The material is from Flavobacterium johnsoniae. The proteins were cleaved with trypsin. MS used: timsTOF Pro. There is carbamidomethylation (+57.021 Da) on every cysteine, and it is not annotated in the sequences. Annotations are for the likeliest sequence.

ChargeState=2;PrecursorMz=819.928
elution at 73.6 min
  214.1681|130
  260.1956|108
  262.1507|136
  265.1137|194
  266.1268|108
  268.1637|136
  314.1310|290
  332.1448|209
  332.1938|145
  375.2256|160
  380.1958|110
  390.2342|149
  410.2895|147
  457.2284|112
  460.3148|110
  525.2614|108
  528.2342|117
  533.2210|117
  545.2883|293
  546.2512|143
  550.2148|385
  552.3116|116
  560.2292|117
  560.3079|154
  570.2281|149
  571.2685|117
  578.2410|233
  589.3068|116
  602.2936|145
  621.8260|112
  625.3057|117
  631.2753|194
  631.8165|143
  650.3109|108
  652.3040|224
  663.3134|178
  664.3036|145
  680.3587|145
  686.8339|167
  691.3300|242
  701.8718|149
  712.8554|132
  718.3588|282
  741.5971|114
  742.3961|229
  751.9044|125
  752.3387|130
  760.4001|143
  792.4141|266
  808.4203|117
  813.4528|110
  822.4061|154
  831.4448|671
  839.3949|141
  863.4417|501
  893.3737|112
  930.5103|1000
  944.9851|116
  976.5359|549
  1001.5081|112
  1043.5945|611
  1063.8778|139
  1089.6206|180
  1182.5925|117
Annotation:
260.1956 y2 +IK
375.2256 y3 +D
718.3588 y6 +DEV
831.4448 y7 +L
930.5103 y8 +V
1043.5945 y9 +L
265.1137 b2 +TY
760.4001 y13-H2O++
578.2410 b5-H2O
691.3300 b6-H2O
314.1310 internal-TTE-H2O
332.1448 internal-TTE
457.2284 internal-VLDE
Match: TYTTELVLDEVDIK
Certainty: 99%
Theoretical neutral mass: 1637.8400 Da | Matched intensity: 34% | Bonds covered: 7 of 13 | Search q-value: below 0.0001 | Taxon: Flavobacterium johnsoniae | Order not fixed by the main ion series: T1-Y2, T3-E5, D9-V11, I13-K14